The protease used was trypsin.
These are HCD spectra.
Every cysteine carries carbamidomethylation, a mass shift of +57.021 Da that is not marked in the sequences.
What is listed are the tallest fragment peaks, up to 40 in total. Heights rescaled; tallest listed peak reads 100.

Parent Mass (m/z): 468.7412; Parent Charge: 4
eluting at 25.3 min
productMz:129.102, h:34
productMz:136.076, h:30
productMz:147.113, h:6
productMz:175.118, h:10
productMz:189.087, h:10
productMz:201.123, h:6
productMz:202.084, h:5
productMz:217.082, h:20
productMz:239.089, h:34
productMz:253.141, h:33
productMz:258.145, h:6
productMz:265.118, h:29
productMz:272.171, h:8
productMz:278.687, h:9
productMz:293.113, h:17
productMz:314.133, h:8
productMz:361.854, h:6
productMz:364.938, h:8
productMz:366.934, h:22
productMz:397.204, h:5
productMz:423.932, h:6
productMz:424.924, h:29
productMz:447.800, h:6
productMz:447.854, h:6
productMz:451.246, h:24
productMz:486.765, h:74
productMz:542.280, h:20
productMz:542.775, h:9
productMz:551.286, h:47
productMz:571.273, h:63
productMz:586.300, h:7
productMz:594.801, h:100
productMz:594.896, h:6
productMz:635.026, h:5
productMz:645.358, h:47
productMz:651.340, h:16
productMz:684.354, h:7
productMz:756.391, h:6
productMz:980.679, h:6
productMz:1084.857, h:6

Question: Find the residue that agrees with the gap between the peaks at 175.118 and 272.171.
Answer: The observed gap, 97.053, agrees with the residue mass of proline (P), 97.053.

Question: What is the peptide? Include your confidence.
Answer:
1) KEPSEISEASEEKRPR (prob. 0.99)

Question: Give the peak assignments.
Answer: y1 175.12 | y2 272.17 | y4²⁺ 278.69 | y7²⁺ 451.25 | y8²⁺ 486.77 | y9²⁺ 551.29 | y10²⁺ 594.80 | y11²⁺ 651.34 | b2 258.15 | b5 571.27 | b6 684.35 | y9-H2O²⁺ 542.28 | y9-NH3²⁺ 542.78 | int SE-CO 189.09 | int IS 201.12 | int SE 217.08 | int EPS 314.13

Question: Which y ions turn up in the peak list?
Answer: y1, y2, y4, y7, y8, y9, y10 and y11.

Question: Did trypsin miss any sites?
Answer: The missed-cleavage count is 2, with no cut after K1 and K13.